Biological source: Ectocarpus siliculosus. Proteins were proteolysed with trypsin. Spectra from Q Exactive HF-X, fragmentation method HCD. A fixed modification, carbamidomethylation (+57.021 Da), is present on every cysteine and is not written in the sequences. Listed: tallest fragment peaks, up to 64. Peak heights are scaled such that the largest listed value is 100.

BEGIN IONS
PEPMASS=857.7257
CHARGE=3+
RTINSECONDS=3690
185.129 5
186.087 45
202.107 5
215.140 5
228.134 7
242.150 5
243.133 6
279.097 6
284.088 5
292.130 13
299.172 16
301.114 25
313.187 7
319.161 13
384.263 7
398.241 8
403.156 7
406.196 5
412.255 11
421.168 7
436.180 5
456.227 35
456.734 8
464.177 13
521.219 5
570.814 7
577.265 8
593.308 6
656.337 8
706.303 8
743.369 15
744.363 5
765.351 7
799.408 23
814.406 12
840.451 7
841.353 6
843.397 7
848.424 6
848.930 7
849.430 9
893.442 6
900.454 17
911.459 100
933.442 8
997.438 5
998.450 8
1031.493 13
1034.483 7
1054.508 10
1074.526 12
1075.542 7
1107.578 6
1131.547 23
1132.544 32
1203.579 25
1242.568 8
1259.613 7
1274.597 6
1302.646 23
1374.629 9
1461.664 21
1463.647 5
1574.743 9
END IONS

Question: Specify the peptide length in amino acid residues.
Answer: 23 residues long.

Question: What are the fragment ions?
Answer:
186.09  b2+
215.14  int. LE-CO
242.15  int. QL
243.13  int. LE
279.10  int. DY
284.09  b3-NH3+
292.13  int. YQ
301.11  b3+
319.16  y3+
406.20  int. YLE
436.18  a4+
456.23  y4+
464.18  b4+
577.27  b5+
593.31  int. PASSIH
656.34  y6+
706.30  b6+
743.37  y7+
814.41  y8+
843.40  y16-NH3++
893.44  y9-H2O+
911.46  y9+
933.44  y17++
997.44  b8+
1054.51  y19++
1074.53  y10+
1131.55  y11+
1242.57  y12-NH3+
1259.61  y12+
1374.63  y13+
1461.66  y14+
1574.74  y15+

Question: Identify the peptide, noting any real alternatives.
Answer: NADYLEYQLSDQGYPASSIHGDK
Match confidence: 99%
Looks chimeric with: IAAGVVATMTPNADNLR (2+, m/z 857.45): b2+ 185.13, b4+ 313.19, b5+ 412.26, y7+ 799.41, y8+ 900.45, y9+ 1031.49, y10+ 1132.54, y11+ 1203.58, y12+ 1302.65